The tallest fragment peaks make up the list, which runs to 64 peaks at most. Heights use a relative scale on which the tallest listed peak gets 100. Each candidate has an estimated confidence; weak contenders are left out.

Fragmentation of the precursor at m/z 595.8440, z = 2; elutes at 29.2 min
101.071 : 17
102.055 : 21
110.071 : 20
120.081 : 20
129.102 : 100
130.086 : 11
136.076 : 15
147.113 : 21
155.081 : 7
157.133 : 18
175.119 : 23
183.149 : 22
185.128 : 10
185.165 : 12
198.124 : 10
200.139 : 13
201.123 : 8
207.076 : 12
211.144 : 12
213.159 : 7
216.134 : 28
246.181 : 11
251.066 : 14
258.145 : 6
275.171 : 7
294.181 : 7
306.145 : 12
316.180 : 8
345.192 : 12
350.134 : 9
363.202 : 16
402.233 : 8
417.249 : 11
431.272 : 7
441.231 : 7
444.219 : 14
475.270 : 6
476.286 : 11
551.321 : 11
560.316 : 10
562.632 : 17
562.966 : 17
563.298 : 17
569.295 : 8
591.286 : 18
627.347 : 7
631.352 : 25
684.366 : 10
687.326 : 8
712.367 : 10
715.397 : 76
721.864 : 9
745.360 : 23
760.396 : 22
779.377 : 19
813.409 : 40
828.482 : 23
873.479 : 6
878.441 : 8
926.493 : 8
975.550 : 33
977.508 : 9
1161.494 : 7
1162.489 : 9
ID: SKFLPTLEQK
P(correct): 99%
Chemical formula: C55H91N13O16; Mass error: +2.3 ppm; Share of listed intensity explained: 42%; Backbone bonds with an ion: 5 of 9; Source protein: Neugrin (NGRN, Q9NPE2); Position in protein: 124-133; Measured neutral mass: 1189.673 Da; Order not fixed by the main ion series: S1-K2, P5-E8
Fragment annotation: 101.071 (Imm-Q), 102.055 (Imm-E), 120.081 (Imm-F), 129.102 (y1-H2O), 130.086 (y1-NH3), 147.113 (y1), 198.124 (b2-H2O), 216.134 (b2), 258.145 (y2-NH3), 275.171 (y2), 345.192 (b3-H2O), 363.202 (b3), 441.231 (int. PTLE), 476.286 (b4), 569.295 (int. PTLEQ), 715.397 (y6), 828.482 (y7), 975.550 (y8)
Further peaks fit a co-eluting peptide: RASEFPGPLSVTSHGRPEAPGTK/4 at m/z 595.31, with 402.233 (y4), 444.219 (b4), 591.286 (b5), 745.360 (b7)

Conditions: The sample was prepared from Homo sapiens. Conditions of this sample: material: right atrium biopsy; clinical group: mitral valve regurgitation; fraction: 10. The digestion used trypsin. How were the spectra acquired? On Q Exactive, using HCD.